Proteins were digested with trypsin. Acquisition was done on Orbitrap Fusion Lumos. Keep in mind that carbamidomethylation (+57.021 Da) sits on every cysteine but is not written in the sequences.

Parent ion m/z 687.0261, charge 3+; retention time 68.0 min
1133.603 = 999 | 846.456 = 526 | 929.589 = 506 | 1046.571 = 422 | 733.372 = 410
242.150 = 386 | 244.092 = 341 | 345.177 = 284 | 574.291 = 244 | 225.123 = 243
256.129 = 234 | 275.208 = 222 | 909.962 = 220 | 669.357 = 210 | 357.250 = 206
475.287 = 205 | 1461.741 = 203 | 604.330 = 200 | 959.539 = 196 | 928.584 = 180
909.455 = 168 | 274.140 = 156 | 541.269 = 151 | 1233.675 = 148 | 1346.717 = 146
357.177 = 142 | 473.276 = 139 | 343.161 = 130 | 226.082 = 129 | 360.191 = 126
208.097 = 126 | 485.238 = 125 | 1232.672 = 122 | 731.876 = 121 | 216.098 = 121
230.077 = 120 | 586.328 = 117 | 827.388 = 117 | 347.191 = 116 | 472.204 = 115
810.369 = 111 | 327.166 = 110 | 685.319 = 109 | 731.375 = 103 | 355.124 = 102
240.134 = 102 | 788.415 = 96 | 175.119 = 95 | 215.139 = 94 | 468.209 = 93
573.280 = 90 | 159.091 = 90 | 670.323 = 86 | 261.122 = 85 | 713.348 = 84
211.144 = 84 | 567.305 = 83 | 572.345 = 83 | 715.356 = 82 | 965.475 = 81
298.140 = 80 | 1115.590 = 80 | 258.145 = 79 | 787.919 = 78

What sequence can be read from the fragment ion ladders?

With a charge of 3+, the precursor at m/z 687.0261 amounts to 2058.056 Da as a neutral molecule.

y ladder, read from the C-terminal end, beginning with water plus a proton (19.018):
y2 275.208: +256.190 = tentatively K + K
y4 475.287: +200.079 = perhaps A + E (order unknown)
y5 604.330: +129.043 = E
y6 733.372: +129.042 = E
y7 846.456: +113.084 = L/I
y8 959.539: +113.083 = L/I
y9 1046.571: +87.032 = S
y10 1133.603: +87.032 = S
y11 1232.672: +99.069 = V
y12 1346.717: +114.045 = N
y13 1461.741: +115.024 = D
Last y -> MH+ (whole peptide): 597.32 = a stretch that the mass alone does not identify

b ladder from the N-terminus, baseline proton = 1.007:
b2 242.150: +241.143 = perhaps L/I + Q (order unknown)
b4 485.238: +243.088 = perhaps D + Q, or E + N, or G + W (order unknown)
b6 713.348: +228.110 = perhaps D + L/I, or E + V, or M + P (order unknown)
b7 827.388: +114.040 = N

Across the two ladders, b 485.238 to the complement of y 1461.741: 113.09 = L/I

The steps fix <gap 241.143><gap 243.088>LDNVSSLLEE<gap 200.079><gap 256.190>, where a mass stands for residues that they leave open. Each L may be isoleucine.

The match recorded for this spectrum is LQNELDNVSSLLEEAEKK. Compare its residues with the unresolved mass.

LQ accounts for the 241.143 gap (calc. 241.143).
NE accounts for the 243.088 gap (calc. 243.086).
AE accounts for the 200.079 gap (calc. 200.080).
KK accounts for the 256.190 gap (calc. 256.190).
The whole peptide comes to 2058.048 Da, against 2058.056 measured.

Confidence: 99%
Explained peaks: 275.208 y2, 475.287 y4, 604.330 y5, 733.372 y6, 846.456 y7, 959.539 y8, 1046.571 y9, 1133.603 y10, 567.305 y10²⁺, 1232.672 y11, 1346.717 y12, 1461.741 y13, 731.375 y13²⁺, 787.919 y14²⁺, 909.455 y16²⁺, 242.150 b2, 485.238 b4, 713.348 b6, 827.388 b7, 715.356 y6-H2O, 1115.590 y10-H2O, 225.123 b2-NH3, 468.209 b4-NH3, 810.369 b7-NH3, 216.098 int. NE-CO, 226.082 int. NE-H2O, 230.077 int. DN, 240.134 int. EK-H2O, 244.092 int. NE, 258.145 int. EK, 343.161 int. LDN, 357.177 int. NEL, 472.204 int. NELD, 731.876 y13²⁺+i, 788.415 y14²⁺+i, 909.962 y16²⁺+i, 1233.675 y11+i
Apparently also in the isolation window: SSVAVPYVIVPLK (2+, m/z 686.42): 274.140 b3, 345.177 b4, 357.250 y3, 928.584 y8